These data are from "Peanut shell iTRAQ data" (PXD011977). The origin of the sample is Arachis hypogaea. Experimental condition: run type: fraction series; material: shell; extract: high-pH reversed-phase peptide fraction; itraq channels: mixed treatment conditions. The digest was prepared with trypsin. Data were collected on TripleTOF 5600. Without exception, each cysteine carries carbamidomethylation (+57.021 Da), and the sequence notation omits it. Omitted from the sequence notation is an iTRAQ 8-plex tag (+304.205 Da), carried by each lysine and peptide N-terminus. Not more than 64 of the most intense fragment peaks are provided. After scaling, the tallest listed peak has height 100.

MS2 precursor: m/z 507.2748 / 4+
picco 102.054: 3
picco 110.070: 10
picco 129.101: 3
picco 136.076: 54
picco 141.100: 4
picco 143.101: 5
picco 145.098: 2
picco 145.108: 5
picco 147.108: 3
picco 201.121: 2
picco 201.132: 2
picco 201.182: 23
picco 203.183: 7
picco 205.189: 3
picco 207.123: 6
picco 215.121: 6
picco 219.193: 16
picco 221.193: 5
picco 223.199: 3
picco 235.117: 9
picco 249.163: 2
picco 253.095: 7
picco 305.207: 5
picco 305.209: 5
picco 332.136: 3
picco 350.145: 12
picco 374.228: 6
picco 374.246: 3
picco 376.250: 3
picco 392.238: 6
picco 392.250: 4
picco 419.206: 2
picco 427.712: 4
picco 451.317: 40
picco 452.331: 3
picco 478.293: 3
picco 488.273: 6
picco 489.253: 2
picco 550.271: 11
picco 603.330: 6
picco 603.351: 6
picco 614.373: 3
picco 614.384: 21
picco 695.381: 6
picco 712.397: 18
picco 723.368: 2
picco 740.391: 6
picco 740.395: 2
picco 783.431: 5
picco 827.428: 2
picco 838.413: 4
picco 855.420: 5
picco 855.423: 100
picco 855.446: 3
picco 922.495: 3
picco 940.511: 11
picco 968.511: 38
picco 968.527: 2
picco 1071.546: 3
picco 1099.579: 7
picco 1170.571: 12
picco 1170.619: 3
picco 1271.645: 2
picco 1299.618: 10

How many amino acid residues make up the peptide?
It has 12 residues.

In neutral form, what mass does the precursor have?
The m/z less the proton mass (1.00728), all multiplied by 4, is 2025.070 Da.

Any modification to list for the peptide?
No modification to report.

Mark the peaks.
102.054: immonium E; 110.070: immonium H; 136.076: immonium Y; 207.123: PH-CO internal; 235.117: PH internal; 253.095: HD internal; 350.145: PHD internal; 392.250: b1; 419.206: b5-H2O++; 451.317: y1; 478.293: a2; 488.273: b2-H2O; 489.253: b2-NH3; 550.271: b7++; 603.351: b3; 614.384: y2; 712.397: a4; 723.368: b4-NH3; 740.395: b4; 827.428: a5; 838.413: b5-NH3; 855.423: b5; 940.511: a6; 968.511: b6; 1170.571: b8; 1299.618: b9

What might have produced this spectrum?
SNPHDIMAEIYK
Match confidence: 0.99
Alternative assignments: n/a

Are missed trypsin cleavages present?
No missed cleavages.